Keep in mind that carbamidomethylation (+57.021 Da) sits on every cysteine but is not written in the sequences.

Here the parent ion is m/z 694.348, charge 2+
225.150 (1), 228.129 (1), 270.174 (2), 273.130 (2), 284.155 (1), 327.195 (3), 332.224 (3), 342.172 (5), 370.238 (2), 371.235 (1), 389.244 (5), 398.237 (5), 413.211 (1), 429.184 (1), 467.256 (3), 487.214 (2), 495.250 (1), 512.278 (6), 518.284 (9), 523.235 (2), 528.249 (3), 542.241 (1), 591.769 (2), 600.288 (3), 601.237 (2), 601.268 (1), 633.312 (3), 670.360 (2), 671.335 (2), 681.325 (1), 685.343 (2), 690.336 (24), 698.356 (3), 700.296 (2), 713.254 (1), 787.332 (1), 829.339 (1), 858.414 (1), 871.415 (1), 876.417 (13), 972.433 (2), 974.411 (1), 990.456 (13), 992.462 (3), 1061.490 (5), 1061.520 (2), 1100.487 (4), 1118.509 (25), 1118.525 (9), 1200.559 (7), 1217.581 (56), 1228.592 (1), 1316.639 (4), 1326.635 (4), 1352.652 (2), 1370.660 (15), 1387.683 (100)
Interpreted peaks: 332.224 is y3, 389.244 is y4, 518.284 is y5, 633.312 is y6, 690.336 is y7, 876.417 is y8, 990.456 is y9, 1061.490 is y10, 1118.525 is y11, 1217.581 is y12, 1316.639 is y13, 270.174 is b3, 327.195 is b4, 398.237 is b5, 512.278 is b6, 698.356 is b7, 371.235 is y4-H2O, 858.414 is y8-H2O, 972.433 is y9-H2O, 487.214 is y9-NH3^2, 1100.487 is y11-H2O, 1200.559 is y12-NH3, 600.288 is y12-H2O^2, 495.250 is b6-NH3, 681.325 is b7-NH3, 370.238 is a5, 670.360 is a7, 685.343 is precursor-H2O^2, 1387.683 is precursor, 342.172 is int. VGAN, 429.184 is int. GANW
First choice: AVVGANWGDEGKGK [0.99]
Chemical formula: C60H94N18O20
Calculated monoisotopic mass: 1386.6892 Da
Explained intensity: 79%
Backbone bonds with an ion: 11 of 13
Order not shown by the fragments: K12-K14

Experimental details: Proteolytic enzyme: trypsin.